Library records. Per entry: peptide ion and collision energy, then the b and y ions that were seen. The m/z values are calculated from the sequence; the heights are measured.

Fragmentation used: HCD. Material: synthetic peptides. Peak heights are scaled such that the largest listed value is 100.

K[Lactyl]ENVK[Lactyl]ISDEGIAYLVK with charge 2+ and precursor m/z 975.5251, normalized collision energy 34
147.113 25 <y1>, 246.181 21 <y2>, 330.166 62 <b2>, 359.265 23 <y3>, 444.209 100 <b3>
522.329 28 <y4>, 543.277 64 <b4>, 593.366 31 <y5>, 743.393 23 <b5>, 763.471 12 <y7>
856.477 10 <b6>, 892.514 21 <y8>, 1007.541 13 <y9>, 1094.573 77 <y10>, 1207.657 46 <y11>
1357.685 10 <b11>, 1407.773 48 <y12>, 1506.841 12 <y13>, 1620.884 16 <y14>

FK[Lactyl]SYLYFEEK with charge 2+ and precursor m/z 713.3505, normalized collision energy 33
147.113 22 <y1>, 276.155 20 <y2>, 348.192 44 <b2>, 356.189 3 <b5^2>, 405.198 18 <y3>
435.224 21 <b3>, 511.255 4 <b7^2>, 552.266 47 <y4>, 715.330 40 <y5>, 828.414 24 <y6>
874.435 3 <b6>, 991.477 25 <y7>, 1021.503 2 <b7>, 1078.509 100 <y8>, 1278.625 11 <y9>

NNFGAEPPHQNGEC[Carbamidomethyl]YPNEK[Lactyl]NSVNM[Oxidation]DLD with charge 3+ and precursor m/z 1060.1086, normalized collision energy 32
229.093 97 <b2>, 247.129 26 <y2>, 362.156 8 <y3>, 376.162 100 <b3>, 433.183 17 <b4>
482.717 8 <b9^2>, 504.220 51 <b5>, 509.191 21 <y4>, 623.234 53 <y5>, 633.263 63 <b6>
722.303 2 <y6>, 809.335 3 <y7>, 858.347 11 <b15^2>, 893.867 5 <y14^2>, 906.873 2 <b16^2>
923.378 12 <y8>, 986.899 1 <y16^2>, 1092.486 2 <b10>, 1123.494 3 <y9>, 1229.012 5 <b21^2>
1252.536 17 <y10>, 1263.550 3 <b12>, 1392.593 3 <b13>, 1463.632 33 <y12>, 1523.141 7 <b26^2>

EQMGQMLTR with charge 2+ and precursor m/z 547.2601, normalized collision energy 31
175.119 51 <y1>, 258.108 28 <b2>, 276.167 38 <y2>, 324.679 2 <y5^2>, 389.149 2 <b3>
389.251 35 <y3>, 418.710 6 <y7^2>, 520.291 50 <y4>, 574.229 1 <b5>, 648.350 28 <y5>
705.371 100 <y6>, 836.412 87 <y7>, 964.470 1 <y8>

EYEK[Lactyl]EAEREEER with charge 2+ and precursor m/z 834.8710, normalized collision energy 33
175.119 86 <y1>, 293.113 12 <b2>, 304.162 100 <y2>, 422.156 5 <b3>, 433.204 16 <y3>
459.717 20 <y7^2>, 524.239 7 <y8^2>, 562.247 13 <y4>, 622.272 5 <b4>, 624.297 49 <y9^2>
688.818 5 <y10^2>, 718.348 10 <y5>, 751.314 6 <b5>, 770.350 43 <y11^2>, 822.352 5 <b6>
1047.470 5 <y8>, 1107.495 6 <b8>, 1236.538 13 <b9>, 1365.580 51 <b10>, 1494.623 25 <b11>

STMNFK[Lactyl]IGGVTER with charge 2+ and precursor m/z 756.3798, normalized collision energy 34
175.119 27 <y1>, 189.087 9 <b2>, 304.162 3 <y2>, 405.209 14 <y3>, 434.170 6 <b4>
504.278 4 <y4>, 561.299 14 <y5>, 581.239 11 <b5>, 618.321 100 <y6>, 669.324 3 <b12^2>
731.405 82 <y7>, 931.521 69 <y8>, 1078.589 35 <y9>, 1192.632 34 <y10>, 1323.673 8 <y11>

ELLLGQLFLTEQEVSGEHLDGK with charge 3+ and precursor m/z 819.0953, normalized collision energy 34
147.113 22 <y1>, 204.134 17 <y2>, 243.134 100 <b2>, 319.161 16 <y3>, 356.218 26 <b3>
432.245 8 <y4>, 471.238 6 <y9^2>, 569.304 30 <y5>, 755.368 21 <y7>, 771.376 5 <y14^2>
842.400 49 <y8>, 941.469 30 <y9>, 1070.511 22 <y10>, 1198.570 13 <y11>, 1327.612 20 <y12>
1428.660 42 <y13>, 1541.744 17 <y14>, 1688.813 13 <y15>

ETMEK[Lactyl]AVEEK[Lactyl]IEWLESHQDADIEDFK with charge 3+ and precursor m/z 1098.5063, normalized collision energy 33
147.113 60 <y1>, 231.098 47 <b2>, 294.181 100 <y2>, 362.138 19 <b3>, 409.208 38 <y3>
491.181 21 <b4>, 538.251 31 <y4>, 651.335 38 <y5>, 837.399 33 <y7>, 952.426 23 <y8>
1080.484 30 <y9>, 1217.543 51 <y10>, 1304.575 36 <y11>, 1433.618 35 <y12>, 1546.702 23 <y13>
1861.824 23 <y15>

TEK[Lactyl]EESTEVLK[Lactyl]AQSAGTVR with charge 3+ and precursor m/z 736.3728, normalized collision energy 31
175.119 48 <y1>, 231.098 14 <b2>, 274.187 21 <y2>, 345.153 3 <b5^2>, 359.696 2 <y7^2>
375.235 7 <y3>, 431.214 20 <b3>, 432.257 56 <y4>, 439.193 3 <b7^2>, 495.272 12 <y9^2>
503.294 38 <y5>, 551.814 4 <y10^2>, 553.248 1 <b9^2>, 560.256 20 <b4>, 590.326 69 <y6>
665.870 1 <y12^2>, 689.299 19 <b5>, 709.849 4 <b11^2>, 718.384 85 <y7>, 776.331 10 <b6>
789.421 100 <y8>, 809.396 8 <b13^2>, 824.431 1 <y15^2>, 852.912 1 <b14^2>, 877.379 8 <b7>
888.431 1 <b15^2>, 888.952 1 <y16^2>, 967.465 1 <b17^2>, 989.537 55 <y9>, 1006.421 13 <b8>
1053.532 1 <y18^2>, 1102.621 25 <y10>, 1105.490 23 <b9>, 1201.690 3 <y11>, 1218.574 18 <b10>
1489.727 1 <b12>

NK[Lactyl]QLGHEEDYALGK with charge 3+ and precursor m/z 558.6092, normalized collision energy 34
147.113 84 <y1>, 204.134 100 <y2>, 315.166 78 <b2>, 317.218 42 <y3>, 388.255 19 <y4>
443.225 21 <b3>, 462.719 32 <y8^2>, 531.249 28 <y9^2>, 551.319 29 <y5>, 559.759 30 <y10^2>
562.254 13 <b9^2>, 616.301 32 <y11^2>, 666.346 20 <y6>, 680.331 12 <y12^2>, 780.389 14 <y13^2>
795.388 22 <y7>, 924.431 45 <y8>, 1061.490 17 <y9>, 1118.511 26 <y10>, 1123.501 11 <b9>

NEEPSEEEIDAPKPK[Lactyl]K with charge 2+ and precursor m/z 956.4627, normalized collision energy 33
147.113 6 <y1>, 244.093 88 <b2>, 347.229 8 <y2>, 373.135 43 <b3>, 444.282 100 <y3>
572.377 7 <y4>, 669.429 53 <y5>, 721.872 5 <y12^2>, 740.466 56 <y6>, 770.399 42 <y13^2>
834.920 5 <y14^2>, 855.493 36 <y7>, 899.441 6 <y15^2>, 968.578 22 <y8>, 1097.620 20 <y9>
1226.663 20 <y10>, 1355.705 8 <y11>, 1442.737 13 <y12>, 1539.790 62 <y13>, 1668.833 5 <y14>

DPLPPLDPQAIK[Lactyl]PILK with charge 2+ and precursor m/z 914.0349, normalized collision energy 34
147.113 14 <y1>, 213.087 35 <b2>, 260.197 21 <y2>, 326.171 31 <b3>, 423.224 98 <b4>
470.334 46 <y4>, 520.277 3 <b5>, 540.345 5 <y9^2>, 670.450 15 <y5>, 702.927 9 <y12^2>
751.453 100 <y13^2>, 783.534 5 <y6>, 854.571 7 <y7>, 1079.682 61 <y9>, 1194.709 10 <y10>
1307.793 4 <y11>, 1404.846 18 <y12>, 1501.899 29 <y13>

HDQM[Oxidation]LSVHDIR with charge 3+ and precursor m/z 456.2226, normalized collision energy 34
175.119 34 <y1>, 253.093 16 <b2>, 264.597 3 <b4^2>, 270.648 18 <y4^2>, 288.203 100 <y2>
381.152 11 <b3>, 403.230 15 <y3>, 528.187 10 <b4>, 540.232 3 <b9^2>, 540.289 17 <y4>
639.357 5 <y5>, 726.389 20 <y6>, 839.473 6 <y7>